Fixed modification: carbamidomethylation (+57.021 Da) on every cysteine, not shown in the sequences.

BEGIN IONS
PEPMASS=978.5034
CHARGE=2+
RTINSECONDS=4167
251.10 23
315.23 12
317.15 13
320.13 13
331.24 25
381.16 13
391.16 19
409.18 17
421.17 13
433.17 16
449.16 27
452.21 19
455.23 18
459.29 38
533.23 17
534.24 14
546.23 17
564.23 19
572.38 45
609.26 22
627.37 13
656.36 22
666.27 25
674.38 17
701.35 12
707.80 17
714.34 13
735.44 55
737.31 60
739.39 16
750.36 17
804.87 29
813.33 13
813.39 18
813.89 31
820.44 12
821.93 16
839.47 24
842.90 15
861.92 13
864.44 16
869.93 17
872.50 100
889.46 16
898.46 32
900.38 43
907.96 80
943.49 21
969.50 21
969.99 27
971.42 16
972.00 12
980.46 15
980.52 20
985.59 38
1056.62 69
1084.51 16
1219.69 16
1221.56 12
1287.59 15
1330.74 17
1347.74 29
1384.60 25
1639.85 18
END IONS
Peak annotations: 317.15 [b4], 331.24 [y3], 409.18 [int(ASSY)], 421.17 [int(YEQ)], 609.26 [b6], 674.38 [y11++], 737.31 [b7], 813.39 [b14++], 813.89 [b14++ 13C], 820.44 [y13++], 869.93 [b15++], 898.46 [y15-H2O++], 900.38 [b8], 969.50 [precursor-H2O++], 969.99 [precursor-NH3++], 971.42 [b9], 1084.51 [b10], 1221.56 [b11], 1330.74 [y11-NH3], 1384.60 [b12], 1639.85 [y13]
Matches:
* AASSYEQYAIHYLKIAK - favoured, 80%
* another sequence or form - outside chance, 20%
Precursor neutral mass: 1954.992 Da

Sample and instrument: Organism of origin: Adineta vaga. The sample: material: whole animal soluble protein extract. Digestion: trypsin. Spectrometer: timsTOF Pro.